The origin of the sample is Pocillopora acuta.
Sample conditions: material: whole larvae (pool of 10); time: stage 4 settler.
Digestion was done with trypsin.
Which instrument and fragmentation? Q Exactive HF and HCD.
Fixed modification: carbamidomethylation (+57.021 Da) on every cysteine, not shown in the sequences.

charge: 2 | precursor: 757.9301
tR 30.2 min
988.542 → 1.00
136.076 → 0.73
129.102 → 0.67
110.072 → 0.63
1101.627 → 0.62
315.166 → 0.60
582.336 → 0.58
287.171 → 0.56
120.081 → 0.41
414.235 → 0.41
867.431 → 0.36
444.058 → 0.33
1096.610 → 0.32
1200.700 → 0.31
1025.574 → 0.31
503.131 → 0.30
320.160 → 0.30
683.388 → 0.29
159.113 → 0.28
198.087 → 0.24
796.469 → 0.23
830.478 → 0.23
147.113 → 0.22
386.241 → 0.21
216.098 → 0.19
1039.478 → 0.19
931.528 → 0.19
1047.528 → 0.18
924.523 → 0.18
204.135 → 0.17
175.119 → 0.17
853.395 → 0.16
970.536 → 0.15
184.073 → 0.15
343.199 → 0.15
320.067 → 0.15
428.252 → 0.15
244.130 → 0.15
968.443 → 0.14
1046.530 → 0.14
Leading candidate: ASGVVIGTGLNTQIGK (almost certain, 99%)
Calculated monoisotopic mass: 1513.8464 Da | Mass error: -0.5 ppm | Backbone bonds with an ion: 8 of 15 | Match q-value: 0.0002 | Residues the ladder does not order: A1-G3, G9-I14
Fragment annotation:
y1-H2O	129.102
y1	147.113
b3-H2O	198.087
y2	204.135
b3	216.098
int(SGV)	244.130
a4	287.171
b4	315.166
int(TQI)	343.199
a5	386.241
b5	414.235
y4-NH3	428.252
y8	830.478
y9	931.528
y10-H2O	970.536
y10	988.542
y11	1101.627
y12	1200.700